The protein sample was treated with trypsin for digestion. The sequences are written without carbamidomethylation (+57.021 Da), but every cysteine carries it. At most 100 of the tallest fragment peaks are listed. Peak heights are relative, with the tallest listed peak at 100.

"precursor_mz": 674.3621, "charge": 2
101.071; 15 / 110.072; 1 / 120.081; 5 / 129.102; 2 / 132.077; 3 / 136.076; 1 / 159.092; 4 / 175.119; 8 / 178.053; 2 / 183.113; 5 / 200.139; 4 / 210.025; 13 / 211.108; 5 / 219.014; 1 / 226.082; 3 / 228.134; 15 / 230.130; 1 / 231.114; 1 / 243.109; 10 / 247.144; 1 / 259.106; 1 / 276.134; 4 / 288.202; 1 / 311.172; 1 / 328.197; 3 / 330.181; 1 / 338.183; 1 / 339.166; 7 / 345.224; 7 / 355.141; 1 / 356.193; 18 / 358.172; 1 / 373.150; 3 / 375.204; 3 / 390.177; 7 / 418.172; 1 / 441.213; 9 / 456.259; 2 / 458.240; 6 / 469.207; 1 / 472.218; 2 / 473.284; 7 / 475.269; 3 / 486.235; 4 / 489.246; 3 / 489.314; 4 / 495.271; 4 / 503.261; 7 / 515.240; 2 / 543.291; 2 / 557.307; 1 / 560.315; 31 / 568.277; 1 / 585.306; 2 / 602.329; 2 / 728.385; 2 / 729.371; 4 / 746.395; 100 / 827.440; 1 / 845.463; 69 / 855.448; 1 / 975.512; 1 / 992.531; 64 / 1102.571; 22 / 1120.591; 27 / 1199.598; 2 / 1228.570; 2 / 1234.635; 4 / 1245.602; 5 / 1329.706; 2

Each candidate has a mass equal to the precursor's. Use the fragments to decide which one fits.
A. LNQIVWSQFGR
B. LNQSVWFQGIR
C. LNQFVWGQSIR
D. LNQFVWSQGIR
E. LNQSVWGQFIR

Choice D, LNQFVWSQGIR. Matched b and y ions by option: 6 for A, 10 for B, 12 for C, 14 for D and 8 for E.

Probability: 99%
Fragment annotation: 101.071 immonium Q; 120.081 immonium F; 159.092 immonium W; 175.119 y1; 200.139 a2; 211.108 b2-17; 228.134 b2; 243.109 internal NQ; 247.144 internal FV; 276.134 internal QF; 288.202 y2; 328.197 a3; 338.183 b3-18; 339.166 b3-17; 345.224 y3; 356.193 b3; 375.204 internal QFV; 390.177 internal NQF; 456.259 y4-17; 473.284 y4; 475.269 a4; 486.235 b4-17; 489.246 internal NQFV; 503.261 b4; 543.291 y5-17; 560.315 y5; 585.306 b5-17; 602.329 b5; 728.385 y6-18; 729.371 y6-17; 746.395 y6; 845.463 y7; 975.512 y8-17; 992.531 y8; 1102.571 y9-18; 1120.591 y9; 1234.635 y10